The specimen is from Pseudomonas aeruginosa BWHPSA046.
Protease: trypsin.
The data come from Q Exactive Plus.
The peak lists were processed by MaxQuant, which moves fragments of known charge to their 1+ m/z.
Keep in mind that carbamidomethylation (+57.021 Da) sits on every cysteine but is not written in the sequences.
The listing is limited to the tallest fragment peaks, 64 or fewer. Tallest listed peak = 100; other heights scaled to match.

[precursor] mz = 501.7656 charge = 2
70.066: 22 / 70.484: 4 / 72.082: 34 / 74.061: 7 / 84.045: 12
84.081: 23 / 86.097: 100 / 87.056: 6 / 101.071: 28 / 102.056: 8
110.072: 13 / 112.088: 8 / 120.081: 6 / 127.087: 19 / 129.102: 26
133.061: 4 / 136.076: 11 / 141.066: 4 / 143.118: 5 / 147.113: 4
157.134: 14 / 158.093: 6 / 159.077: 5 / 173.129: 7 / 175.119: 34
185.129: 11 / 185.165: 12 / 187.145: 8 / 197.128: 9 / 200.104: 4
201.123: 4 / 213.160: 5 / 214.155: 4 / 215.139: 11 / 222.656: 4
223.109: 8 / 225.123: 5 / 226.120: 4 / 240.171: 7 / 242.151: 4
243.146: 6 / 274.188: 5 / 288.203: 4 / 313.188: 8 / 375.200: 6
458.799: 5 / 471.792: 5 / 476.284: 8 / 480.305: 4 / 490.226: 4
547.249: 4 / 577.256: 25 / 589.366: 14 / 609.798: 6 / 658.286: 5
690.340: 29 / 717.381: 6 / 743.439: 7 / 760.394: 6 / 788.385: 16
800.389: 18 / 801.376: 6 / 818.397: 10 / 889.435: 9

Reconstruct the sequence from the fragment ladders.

A precursor at m/z 501.7656 with charge 2+ means a neutral mass of 1001.517 Da.

y ladder, read from the C-terminal end, beginning with water plus a proton (19.018):
y1 175.119: +156.101 = R
y3 375.200: +200.081 = possibly A + E (order not shown)
y4 490.226: +115.026 = D
y5 577.256: +87.030 = S
y6 690.340: +113.084 = L/I
y7 818.397: +128.057 = Q
y8 889.435: +71.038 = A
Mass difference, last y ion to MH+: 113.09 = L/I

Reading from the N-terminal end, the b series starts at a proton (1.007):
b2 185.129: +184.122 = possibly A + L/I (order not shown)
b3 313.188: +128.059 = Q

The steps fix LAQLSD[200.081]R, where a mass stands for residues that they leave open. Mass does not tell L from I, so L stands for either.

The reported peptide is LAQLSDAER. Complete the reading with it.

AE accounts for the 200.081 gap (calc. 200.080).
Peptide mass: 1001.514 Da (calculated).

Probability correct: 99%
Fragment matches:
Imm-L/I	86.097
y1	175.119
y6	690.340
Imm-Q	101.071
y5	577.256
y7-H2O	800.389
a2	157.134
Imm-E-H2O	84.045
b2	185.129
y7	818.397
y8	889.435
b3	313.188
Imm-E	102.056
Imm-R-NH3	112.088
y3	375.200
y7-NH3	801.376
y1-NH3	158.093
y4	490.226